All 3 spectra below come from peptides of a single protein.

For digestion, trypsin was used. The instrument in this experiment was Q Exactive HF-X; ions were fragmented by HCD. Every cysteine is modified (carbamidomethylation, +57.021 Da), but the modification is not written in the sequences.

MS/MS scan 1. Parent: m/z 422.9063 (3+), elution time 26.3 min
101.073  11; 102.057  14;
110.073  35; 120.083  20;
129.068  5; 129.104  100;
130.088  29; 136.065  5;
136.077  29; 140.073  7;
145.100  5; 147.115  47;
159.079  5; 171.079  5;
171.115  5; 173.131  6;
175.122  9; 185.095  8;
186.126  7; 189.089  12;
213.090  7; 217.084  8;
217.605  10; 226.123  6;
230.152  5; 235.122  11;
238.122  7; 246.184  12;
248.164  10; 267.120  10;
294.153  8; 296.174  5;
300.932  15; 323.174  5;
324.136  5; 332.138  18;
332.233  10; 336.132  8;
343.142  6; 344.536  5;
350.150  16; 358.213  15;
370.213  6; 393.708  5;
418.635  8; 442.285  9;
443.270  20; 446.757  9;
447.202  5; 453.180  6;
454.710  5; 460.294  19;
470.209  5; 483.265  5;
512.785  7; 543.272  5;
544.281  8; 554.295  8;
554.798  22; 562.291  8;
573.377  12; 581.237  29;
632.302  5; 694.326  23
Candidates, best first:
* DAHEQLLQGKK [very high, 99%]
Interpreted peaks: y(1)+ (147.115); y(3)+ (332.233); y(4)+ (460.294); y(5)+ (573.377); b(3)+ (324.136); b(4)+ (453.180); b(5)+ (581.237); b(6)+ (694.326); y(1)-H2O+ (129.104); y(1)-NH3+ (130.088); y(4)-H2O+ (442.285); y(4)-NH3+ (443.270); a(2)+ (159.079); immonium Q (101.073); immonium E (102.057); immonium H (110.073)

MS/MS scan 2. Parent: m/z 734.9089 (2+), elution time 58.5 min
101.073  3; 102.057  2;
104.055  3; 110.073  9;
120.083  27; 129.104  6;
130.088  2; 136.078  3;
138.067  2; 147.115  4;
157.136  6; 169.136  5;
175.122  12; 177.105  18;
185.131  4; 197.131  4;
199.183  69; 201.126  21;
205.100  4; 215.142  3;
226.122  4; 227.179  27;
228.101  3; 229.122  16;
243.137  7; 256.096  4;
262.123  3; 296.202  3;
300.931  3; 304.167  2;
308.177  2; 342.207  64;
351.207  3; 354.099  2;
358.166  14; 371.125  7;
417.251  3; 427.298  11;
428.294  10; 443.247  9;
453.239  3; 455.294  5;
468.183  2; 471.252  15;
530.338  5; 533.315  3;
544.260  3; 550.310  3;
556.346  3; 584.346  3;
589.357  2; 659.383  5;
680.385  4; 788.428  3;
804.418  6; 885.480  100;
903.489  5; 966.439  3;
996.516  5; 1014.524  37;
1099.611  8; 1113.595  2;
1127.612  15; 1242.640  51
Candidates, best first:
* LIDIEPEELLER [very high, 99%]
Interpreted peaks: y(1)+ (175.122); y(2)+ (304.167); y(3)+ (417.251); y(4)+ (530.338); y(5)+ (659.383); y(6)+ (788.428); y(7)+ (885.480); y(7)++ (443.247); y(8)+ (1014.524); y(9)+ (1127.612); y(10)+ (1242.640); b(2)+ (227.179); b(3)+ (342.207); b(4)+ (455.294); y(8)-H2O+ (996.516); a(2)+ (199.183); a(4)+ (427.298); int ID-CO (201.126); int IE-CO (215.142); int ID (229.122); int IE (243.137); int DIE (358.166); int IDIE (471.252); immonium E (102.057)

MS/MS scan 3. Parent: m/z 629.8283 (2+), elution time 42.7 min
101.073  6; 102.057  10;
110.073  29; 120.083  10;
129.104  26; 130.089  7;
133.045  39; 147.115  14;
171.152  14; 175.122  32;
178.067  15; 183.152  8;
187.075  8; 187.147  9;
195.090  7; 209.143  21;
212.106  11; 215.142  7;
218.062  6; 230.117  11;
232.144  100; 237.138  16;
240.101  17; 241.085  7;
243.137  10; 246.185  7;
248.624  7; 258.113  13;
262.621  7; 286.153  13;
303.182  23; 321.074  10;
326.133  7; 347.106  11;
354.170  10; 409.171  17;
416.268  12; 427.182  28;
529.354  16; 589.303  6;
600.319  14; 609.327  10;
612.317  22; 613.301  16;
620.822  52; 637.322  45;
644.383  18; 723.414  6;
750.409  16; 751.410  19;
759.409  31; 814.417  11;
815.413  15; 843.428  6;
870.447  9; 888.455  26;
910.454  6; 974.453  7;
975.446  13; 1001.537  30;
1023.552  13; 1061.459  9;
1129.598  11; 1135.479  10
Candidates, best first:
* QELEDDLIQR [very high, 99%]
Interpreted peaks: y(1)+ (175.122); y(2)+ (303.182); y(3)+ (416.268); y(4)+ (529.354); y(5)+ (644.383); y(6)+ (759.409); y(7)+ (888.455); y(8)+ (1001.537); b(2)+ (258.113); y(2)-NH3+ (286.153); y(7)-H2O+ (870.447); b(2)-H2O+ (240.101); b(2)-NH3+ (241.085); b(3)-NH3+ (354.170); a(1)+ (101.073); a(2)+ (230.117); p-H2O++ (620.822); immonium E (102.057)

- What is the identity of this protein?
  histidine kinase (kdpD, A0A1D2KNF9, Brochothrix thermosphacta).

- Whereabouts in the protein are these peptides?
  DAHEQLLQGKK (46-56), LIDIEPEELLER (180-191), QELEDDLIQR (351-360).

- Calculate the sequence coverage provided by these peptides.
  33 of 895 residues; coverage 4%.